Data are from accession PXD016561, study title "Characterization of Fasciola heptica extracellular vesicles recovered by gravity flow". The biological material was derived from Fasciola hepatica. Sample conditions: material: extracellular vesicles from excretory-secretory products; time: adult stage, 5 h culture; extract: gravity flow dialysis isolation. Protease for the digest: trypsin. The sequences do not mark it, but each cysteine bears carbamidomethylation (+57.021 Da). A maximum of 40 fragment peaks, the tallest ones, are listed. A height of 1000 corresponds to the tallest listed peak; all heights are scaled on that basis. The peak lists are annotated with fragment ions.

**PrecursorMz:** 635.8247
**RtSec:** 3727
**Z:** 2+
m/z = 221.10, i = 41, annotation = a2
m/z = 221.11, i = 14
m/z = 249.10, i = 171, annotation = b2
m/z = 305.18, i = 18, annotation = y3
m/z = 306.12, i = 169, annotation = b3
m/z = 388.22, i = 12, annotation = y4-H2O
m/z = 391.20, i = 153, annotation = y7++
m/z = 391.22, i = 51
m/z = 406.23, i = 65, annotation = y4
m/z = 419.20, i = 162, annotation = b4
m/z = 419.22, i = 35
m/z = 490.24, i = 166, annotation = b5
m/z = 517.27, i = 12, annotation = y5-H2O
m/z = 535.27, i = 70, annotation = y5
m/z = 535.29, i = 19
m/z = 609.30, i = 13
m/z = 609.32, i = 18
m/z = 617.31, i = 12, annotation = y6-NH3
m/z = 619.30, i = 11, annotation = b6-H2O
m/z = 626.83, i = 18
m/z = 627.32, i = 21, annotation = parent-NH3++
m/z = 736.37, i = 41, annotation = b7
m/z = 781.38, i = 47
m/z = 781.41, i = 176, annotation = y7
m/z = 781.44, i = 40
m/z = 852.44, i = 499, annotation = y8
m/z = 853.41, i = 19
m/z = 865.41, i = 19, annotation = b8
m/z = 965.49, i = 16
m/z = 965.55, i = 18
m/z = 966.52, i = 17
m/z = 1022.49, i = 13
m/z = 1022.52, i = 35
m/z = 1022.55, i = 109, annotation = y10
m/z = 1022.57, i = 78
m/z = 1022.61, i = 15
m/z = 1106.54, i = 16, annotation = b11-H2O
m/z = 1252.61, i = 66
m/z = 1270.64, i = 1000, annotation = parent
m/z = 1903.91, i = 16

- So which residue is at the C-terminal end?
  It is lysine (K).

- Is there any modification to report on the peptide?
  Affirmative: cyclisation to pyroglutamate on the N-terminus.

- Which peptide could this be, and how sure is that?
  {"(pyro)-QHGIAFVETSAK": "high, 99%"}

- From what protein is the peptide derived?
  V-ral simian leukemia viral oncogene B (Ras GTP binding protein) (D915_002776, A0A4E0RVJ0), residues 141 to 152.